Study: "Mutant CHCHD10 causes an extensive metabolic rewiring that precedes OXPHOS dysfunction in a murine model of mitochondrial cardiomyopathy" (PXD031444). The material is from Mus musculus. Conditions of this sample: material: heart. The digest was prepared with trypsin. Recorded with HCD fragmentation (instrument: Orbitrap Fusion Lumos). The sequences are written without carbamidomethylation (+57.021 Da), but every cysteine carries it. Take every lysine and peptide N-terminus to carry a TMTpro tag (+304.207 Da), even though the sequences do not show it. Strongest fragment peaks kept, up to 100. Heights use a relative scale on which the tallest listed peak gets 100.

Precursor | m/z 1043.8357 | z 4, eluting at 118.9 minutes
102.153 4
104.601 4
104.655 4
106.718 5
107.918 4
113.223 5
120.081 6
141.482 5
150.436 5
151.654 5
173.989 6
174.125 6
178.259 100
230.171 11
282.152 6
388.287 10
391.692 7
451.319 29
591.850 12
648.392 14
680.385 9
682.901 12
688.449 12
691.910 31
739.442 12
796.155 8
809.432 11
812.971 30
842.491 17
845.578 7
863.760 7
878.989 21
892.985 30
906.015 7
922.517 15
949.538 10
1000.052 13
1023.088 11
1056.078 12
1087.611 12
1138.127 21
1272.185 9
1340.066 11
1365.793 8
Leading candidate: LRNPPVNSLSLECLTEFTISLEKLENDK, probability 99%
Precursor mass error: +2.8 ppm | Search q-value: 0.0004 | Protein match: Enoyl-CoA delta isomerase 1, mitochondrial (Eci1, P42125) | Protein's organism: Mus musculus | Measured neutral mass: 4171.314 Da | Order taken from the database: L1-N3, P4-S8, L11-E12, F17-I19, S20-K23, N26-D27
Matched peaks: 451.32: y1, 680.39: y3, 809.43: y4, 922.52: y5, 842.49: y9^2, 1023.09: y12^2, 1087.61: y13^2, 688.45: b3, 591.85: b8^2, 648.39: b9^2, 691.91: b10^2, 812.97: b12^2, 892.99: b13^2, 949.54: b14^2, 1000.05: b15^2, 1365.79: b10-NH3, 682.90: b10-H2O^2, 739.44: b11-H2O^2, 120.08: imm F